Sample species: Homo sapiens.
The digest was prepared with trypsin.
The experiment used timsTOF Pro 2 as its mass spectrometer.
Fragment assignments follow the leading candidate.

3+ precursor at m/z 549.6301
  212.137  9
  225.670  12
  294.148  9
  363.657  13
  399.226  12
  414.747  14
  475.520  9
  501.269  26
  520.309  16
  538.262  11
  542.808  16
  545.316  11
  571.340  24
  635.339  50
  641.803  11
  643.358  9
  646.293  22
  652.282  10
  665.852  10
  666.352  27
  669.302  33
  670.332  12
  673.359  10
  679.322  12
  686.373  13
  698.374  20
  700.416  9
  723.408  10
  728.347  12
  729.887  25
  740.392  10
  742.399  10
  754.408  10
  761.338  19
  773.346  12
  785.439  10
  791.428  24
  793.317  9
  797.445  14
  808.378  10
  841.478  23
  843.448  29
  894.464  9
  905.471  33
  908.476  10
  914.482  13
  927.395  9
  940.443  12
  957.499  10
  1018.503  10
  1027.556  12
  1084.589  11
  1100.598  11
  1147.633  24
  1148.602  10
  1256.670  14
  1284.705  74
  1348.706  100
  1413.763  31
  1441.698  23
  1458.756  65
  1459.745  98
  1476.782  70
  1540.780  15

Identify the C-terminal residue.
K (lysine).

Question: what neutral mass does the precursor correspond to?
Multiplying (m/z − 1.00728) by 3 gives a neutral mass of 1645.868 Da.

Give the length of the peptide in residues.
Residue count: 15.

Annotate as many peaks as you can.
294.148: y2, 520.309: y4, 571.340: y5-CH4SO, 635.339: y5, 665.852: y12-H2O++, 666.352: y12-NH3++, 729.887: y13-H2O++, 742.399: b7, 791.428: y7, 841.478: y8-CH4SO, 905.471: y8, 1084.589: y10-CH4SO, 1148.602: y10, 1284.705: y12-CH4SO, 1348.706: y12, 1458.756: y13-H2O, 1459.745: y13-NH3, 1476.782: y13

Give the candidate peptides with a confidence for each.
AVQSLDKNGVDLLM[+15.9949]K [confident, 99%]